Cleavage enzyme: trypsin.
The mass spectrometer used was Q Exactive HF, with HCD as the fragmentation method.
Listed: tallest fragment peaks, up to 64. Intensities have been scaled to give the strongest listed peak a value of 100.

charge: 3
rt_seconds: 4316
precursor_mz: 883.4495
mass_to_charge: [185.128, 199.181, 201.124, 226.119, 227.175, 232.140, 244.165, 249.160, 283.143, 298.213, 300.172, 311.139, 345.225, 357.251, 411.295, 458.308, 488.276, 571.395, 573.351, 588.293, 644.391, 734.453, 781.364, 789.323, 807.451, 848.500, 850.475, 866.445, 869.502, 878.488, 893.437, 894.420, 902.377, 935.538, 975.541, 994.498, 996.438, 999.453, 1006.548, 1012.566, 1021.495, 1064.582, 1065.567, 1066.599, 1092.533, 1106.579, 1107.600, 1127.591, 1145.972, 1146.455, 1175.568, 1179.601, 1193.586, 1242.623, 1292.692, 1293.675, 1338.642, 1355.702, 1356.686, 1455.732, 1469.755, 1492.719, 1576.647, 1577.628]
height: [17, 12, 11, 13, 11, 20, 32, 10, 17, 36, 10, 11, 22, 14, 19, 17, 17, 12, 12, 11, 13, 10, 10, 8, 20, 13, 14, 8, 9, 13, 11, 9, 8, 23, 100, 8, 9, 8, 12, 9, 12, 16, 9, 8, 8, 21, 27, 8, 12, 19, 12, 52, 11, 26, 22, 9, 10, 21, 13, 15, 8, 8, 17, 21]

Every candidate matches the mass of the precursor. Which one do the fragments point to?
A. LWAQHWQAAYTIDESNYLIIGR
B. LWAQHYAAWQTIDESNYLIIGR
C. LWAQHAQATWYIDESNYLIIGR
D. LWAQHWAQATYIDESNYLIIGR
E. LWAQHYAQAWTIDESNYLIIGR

Candidate D.

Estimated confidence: 0.99
Matched peaks: 1179.601 (y10), 935.538 (y8), 1292.692 (y11), 345.225 (y3), 232.140 (y2), 458.308 (y4), 1064.582 (y9), 1455.732 (y12), 848.500 (y7), 1175.568 (b10-18), 1021.495 (b8), 571.395 (y5), 588.293 (b10-18(2+)), 893.437 (b7), 1193.586 (b10), 734.453 (y6), 300.172 (b2), 1338.642 (b11-18), 1469.755 (b12), 1092.533 (b9)